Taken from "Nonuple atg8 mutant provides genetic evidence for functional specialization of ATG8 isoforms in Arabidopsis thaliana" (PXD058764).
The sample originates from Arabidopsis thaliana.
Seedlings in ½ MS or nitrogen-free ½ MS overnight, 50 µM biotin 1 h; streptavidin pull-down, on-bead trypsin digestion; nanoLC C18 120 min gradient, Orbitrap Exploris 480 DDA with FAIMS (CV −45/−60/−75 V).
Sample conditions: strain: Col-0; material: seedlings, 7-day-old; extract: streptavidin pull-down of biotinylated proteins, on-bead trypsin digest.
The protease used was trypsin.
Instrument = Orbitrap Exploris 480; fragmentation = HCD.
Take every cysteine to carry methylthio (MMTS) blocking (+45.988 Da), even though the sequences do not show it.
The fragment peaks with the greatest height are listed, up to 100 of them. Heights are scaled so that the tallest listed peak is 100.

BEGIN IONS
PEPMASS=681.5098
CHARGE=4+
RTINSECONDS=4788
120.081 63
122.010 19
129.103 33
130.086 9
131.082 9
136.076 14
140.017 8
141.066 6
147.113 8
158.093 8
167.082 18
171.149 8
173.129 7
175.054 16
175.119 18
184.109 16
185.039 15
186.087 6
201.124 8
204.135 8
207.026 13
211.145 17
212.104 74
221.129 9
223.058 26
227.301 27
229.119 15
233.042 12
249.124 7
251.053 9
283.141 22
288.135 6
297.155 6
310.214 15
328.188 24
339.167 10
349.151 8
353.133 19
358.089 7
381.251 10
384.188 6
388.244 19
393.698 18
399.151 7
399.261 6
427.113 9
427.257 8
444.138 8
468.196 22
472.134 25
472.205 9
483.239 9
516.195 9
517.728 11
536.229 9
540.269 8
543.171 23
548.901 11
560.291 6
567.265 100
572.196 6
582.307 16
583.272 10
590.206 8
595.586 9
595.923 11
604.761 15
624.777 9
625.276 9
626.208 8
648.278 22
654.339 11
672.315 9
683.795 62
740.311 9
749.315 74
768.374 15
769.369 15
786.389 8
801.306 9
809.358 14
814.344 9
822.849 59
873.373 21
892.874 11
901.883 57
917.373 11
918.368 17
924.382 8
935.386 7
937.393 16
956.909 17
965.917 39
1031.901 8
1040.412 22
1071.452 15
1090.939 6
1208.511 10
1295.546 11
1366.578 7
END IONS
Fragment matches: 120.081 = Imm-F | 129.103 = y1-H2O | 130.086 = y1-NH3 | 136.076 = Imm-Y | 147.113 = y1 | 158.093 = int. NA-CO | 184.109 = int. PN-CO | 186.087 = int. NA | 204.135 = y2 | 207.026 = int. CG | 212.104 = int. PN | 221.129 = int. TF-CO | 223.058 = int. TC-CO | 233.042 = a2 | 249.124 = int. TF | 251.053 = int. TC | 283.141 = int. PNA | 353.133 = y3 | 358.089 = b3 | 384.188 = int. PNAT | 444.138 = a4 | 472.134 = b4 | 516.195 = y4 | 536.229 = y8^2+ | 543.171 = b5 | 548.901 = y13^3+ | 590.206 = int. PNATCG | 604.761 = y9^2+ | 625.276 = y16^3+ | 626.208 = b6-H2O | 648.278 = y10^2+ | 683.795 = y11^2+ | 740.311 = y12-H2O^2+ | 749.315 = y12^2+ | 809.358 = y6 | 814.344 = y13-NH3^2+ | 822.849 = y13^2+ | 873.373 = y14^2+ | 892.874 = y15-H2O^2+ | 901.883 = y15^2+ | 924.382 = y7 | 937.393 = y16^2+ | 956.909 = y17-H2O^2+ | 965.917 = y17^2+ | 1031.901 = y18-NH3^2+ | 1040.412 = y18^2+ | 1071.452 = y8 | 1090.939 = y19^2+ | 1208.511 = y9 | 1295.546 = y10 | 1366.578 = y11
Likeliest peptide: [Glu->pyro-Glu]-ECPNATCGAGTFMASHFDRHYCGK
Est. probability: 75%
Close rivals: anything else (25%)
Precursor neutral mass: 2722.010 Da